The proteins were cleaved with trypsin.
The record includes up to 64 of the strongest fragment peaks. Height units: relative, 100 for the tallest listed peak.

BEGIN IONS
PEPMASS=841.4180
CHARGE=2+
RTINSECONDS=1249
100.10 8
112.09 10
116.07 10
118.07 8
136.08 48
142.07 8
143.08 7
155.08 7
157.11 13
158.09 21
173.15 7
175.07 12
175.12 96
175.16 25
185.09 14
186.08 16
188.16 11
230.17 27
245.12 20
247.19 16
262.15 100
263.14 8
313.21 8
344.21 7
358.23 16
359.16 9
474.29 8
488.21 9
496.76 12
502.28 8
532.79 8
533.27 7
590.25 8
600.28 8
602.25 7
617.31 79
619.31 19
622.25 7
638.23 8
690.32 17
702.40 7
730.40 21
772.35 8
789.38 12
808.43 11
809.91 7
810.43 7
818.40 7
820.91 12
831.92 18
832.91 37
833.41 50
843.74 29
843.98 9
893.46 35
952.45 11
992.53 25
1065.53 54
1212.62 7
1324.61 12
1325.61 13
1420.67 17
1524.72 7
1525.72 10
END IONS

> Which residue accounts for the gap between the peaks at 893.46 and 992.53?
The match is valine (V): gap 99.07, residue mass 99.07.

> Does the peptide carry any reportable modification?
Yes (a TMT 6/10/11-plex tag on the N-terminus).

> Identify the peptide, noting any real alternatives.
[TMT6plex]-QGSDLYVANAGDSR
Chance of being right: 99%

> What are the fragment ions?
{"112.09": "imm R-NH3", "136.08": "imm Y", "157.11": "y_1-H2O+", "158.09": "y_1-NH3+", "175.12": "y_1+", "186.08": "internal-AN", "230.17": "cleaved tag", "245.12": "y_2-NH3+", "262.15": "y_2+", "358.23": "b_1+", "359.16": "y_3-H2O+", "488.21": "y_5-NH3+", "502.28": "b_3+", "533.27": "y_10++", "600.28": "b_4-NH3+", "602.25": "y_6-NH3+", "617.31": "b_4+", "690.32": "y_7+", "702.40": "a_5+", "730.40": "b_5+", "772.35": "y_8-NH3+", "789.38": "y_8+", "832.91": "prec-NH3++", "833.41": "prec-NH3++ iso1", "893.46": "b_6+", "952.45": "y_9+", "992.53": "b_7+", "1065.53": "y_10+", "1324.61": "y_13+", "1325.61": "y_13+ iso1", "1420.67": "b_12+"}

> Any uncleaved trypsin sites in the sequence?
No site was missed.

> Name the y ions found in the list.
y1, y2, y7, y8, y9, y10 and y13.